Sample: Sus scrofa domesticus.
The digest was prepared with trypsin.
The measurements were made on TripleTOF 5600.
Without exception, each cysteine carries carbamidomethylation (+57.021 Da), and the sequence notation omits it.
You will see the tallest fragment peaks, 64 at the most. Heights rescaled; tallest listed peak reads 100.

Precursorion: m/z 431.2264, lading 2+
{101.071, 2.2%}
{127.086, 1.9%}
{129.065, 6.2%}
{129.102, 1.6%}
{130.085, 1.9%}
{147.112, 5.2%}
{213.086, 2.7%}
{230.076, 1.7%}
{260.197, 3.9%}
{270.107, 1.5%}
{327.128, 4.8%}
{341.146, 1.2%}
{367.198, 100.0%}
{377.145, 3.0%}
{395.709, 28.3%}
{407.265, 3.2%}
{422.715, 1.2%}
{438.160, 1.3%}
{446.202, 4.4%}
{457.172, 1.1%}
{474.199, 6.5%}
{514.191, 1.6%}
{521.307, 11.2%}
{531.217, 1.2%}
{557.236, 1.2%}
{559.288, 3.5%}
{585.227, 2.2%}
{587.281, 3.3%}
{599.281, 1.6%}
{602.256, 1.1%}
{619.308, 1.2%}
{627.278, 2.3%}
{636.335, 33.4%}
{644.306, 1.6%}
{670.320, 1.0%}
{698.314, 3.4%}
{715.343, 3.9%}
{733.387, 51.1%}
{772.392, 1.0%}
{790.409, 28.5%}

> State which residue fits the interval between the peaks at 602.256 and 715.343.
The residue mass of leucine or isoleucine (L/I) is 113.084, which matches the gap of 113.087.

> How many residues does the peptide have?
8 residues in total.

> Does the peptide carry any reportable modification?
Nope.

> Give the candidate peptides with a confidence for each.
{"AGPDNFLK": 0.99}

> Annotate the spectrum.
a2 (101.071) | b2 (129.065) | y1-H2O (129.102) | y1-NH3 (130.085) | y1 (147.112) | PD internal (213.086) | DN internal (230.076) | y2 (260.197) | GPD internal (270.107) | PDN internal (327.128) | b4 (341.146) | y6++ (367.198) | DNF internal (377.145) | y7++ (395.709) | y3 (407.265) | precursor-NH3++ (422.715) | b5-NH3 (438.160) | PDNF internal (474.199) | y4 (521.307) | b6-NH3 (585.227) | PDNFL internal (587.281) | b6 (602.256) | y5-NH3 (619.308) | y5 (636.335) | b7-NH3 (698.314) | b7 (715.343) | y6 (733.387) | y7-H2O (772.392) | y7 (790.409)

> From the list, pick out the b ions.
b2, b4, b6 and b7.

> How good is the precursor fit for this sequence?
Taking 431.2269 as the calculated m/z, the error equals -1.1 ppm.

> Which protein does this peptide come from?
Seminal plasma sperm motility inhibitor (SPMI, Q28920), residues 86 to 93 (not unique: other genes encoding it, 12).